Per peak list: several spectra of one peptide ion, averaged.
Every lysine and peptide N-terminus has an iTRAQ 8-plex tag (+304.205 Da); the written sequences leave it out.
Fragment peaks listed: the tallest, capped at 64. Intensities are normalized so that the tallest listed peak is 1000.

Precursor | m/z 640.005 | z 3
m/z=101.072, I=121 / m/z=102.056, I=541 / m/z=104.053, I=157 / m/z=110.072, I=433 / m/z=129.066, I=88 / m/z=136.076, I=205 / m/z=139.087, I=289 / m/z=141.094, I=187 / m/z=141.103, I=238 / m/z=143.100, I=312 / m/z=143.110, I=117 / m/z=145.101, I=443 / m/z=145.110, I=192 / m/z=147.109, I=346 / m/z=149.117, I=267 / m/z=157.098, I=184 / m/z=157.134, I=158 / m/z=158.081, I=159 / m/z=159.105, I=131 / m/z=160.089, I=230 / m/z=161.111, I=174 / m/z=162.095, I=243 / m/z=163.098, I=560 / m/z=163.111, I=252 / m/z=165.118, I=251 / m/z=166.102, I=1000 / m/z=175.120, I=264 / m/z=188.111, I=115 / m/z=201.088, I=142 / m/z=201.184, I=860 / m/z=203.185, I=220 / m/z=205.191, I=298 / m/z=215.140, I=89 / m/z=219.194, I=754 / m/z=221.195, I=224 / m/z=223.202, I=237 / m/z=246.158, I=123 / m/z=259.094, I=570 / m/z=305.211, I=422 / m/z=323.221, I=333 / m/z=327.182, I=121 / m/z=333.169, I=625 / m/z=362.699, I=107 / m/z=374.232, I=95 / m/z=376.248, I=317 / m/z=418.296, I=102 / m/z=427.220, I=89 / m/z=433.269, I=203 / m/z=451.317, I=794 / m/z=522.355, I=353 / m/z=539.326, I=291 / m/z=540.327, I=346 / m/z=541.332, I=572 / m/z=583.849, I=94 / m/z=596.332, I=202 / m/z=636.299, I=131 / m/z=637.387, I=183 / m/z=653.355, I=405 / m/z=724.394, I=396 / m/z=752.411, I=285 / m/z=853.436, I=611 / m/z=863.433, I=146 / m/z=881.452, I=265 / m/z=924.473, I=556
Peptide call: AGYGAEAIEDDAK
Confidence in the match: very high, 99%
PTMs: only the fixed ones; Molecular formula: C69[13C]14H132N20[15N]2O29; Monoisotopic mass: 1916.9941 Da; Intensity explained: 31%; Protein match: Copper-exporting P-type ATPase (copA, Q59385); Position in protein: 157-169; Protein's organism: Escherichia coli
Annotated peaks:
y1 +K 451.32
y2 +A 522.36
y3 +D 637.39
y4 +D 752.41
y5 +E 881.45
b1 +A 376.25
b2 +G 433.27
b3 +Y 596.33
b4 +G 653.36
b5 +A 724.39
b6 +E 853.44
b7 +A 924.47
y5-H2O 863.43
immonium E 102.06
immonium Y 136.08
intact tag 305.21

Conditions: The origin of the sample is Escherichia coli. Which fragmentation method? HCD.